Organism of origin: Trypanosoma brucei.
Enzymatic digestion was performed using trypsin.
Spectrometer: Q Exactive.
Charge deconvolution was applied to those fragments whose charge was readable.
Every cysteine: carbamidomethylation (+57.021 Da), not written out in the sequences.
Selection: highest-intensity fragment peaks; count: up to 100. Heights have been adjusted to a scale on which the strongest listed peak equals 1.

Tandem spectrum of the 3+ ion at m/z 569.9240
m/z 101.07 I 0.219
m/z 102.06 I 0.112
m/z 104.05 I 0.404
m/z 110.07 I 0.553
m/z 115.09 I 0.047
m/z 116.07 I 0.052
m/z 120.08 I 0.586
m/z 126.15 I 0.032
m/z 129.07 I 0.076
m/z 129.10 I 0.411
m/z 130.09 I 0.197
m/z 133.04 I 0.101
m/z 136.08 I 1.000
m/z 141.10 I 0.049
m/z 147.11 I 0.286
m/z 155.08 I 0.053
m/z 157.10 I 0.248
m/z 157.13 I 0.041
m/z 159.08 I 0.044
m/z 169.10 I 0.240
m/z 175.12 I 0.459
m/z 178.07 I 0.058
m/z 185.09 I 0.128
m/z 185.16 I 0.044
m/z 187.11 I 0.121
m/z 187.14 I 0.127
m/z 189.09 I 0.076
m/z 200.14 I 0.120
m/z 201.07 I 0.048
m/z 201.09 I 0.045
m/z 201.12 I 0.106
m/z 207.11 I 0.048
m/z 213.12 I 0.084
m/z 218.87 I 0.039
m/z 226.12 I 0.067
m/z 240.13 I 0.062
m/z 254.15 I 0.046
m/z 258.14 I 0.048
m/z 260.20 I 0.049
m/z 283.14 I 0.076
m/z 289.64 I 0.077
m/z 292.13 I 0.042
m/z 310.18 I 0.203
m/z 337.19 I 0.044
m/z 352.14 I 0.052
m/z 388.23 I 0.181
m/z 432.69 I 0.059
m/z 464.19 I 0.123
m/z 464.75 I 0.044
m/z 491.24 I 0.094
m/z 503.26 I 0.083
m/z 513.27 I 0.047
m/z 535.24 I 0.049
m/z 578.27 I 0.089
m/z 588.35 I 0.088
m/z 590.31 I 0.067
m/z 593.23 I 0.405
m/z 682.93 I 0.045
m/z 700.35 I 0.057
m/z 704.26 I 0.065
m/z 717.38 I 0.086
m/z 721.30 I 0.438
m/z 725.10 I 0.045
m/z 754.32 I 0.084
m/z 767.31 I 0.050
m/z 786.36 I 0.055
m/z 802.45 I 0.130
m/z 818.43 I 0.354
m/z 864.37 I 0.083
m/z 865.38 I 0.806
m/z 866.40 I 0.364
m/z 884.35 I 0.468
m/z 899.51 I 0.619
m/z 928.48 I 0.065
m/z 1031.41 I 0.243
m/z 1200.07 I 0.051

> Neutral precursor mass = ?
The calculation (m/z − 1.00728) × 3 returns 1706.750 Da.

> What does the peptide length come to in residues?
It contains 13 residues.

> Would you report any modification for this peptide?
No modifications to list.

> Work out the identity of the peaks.
y1 +R 175.12 | y3 +CE 464.19 | y4 +E 593.23 | y5 +Q 721.30 | y6 +Y 884.35 | y7 +F 1031.41 | b2 +SP 185.09 | b5 +QQH 578.27 | b5++ 289.64 | b12++ 767.31 | y5-NH3 704.26 | y5-H2O++ 352.14 | a2 157.10 | internal PQ 226.12 | internal YQ 292.13 | internal PQQH 491.24 | Imm-Q 101.07 | Imm-E 102.06 | Imm-H 110.07 | Imm-F 120.08 | Imm-C(cam) 133.04 | Imm-Y 136.08

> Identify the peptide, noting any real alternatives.
SPQQHVFYQECER
Match probability: 99%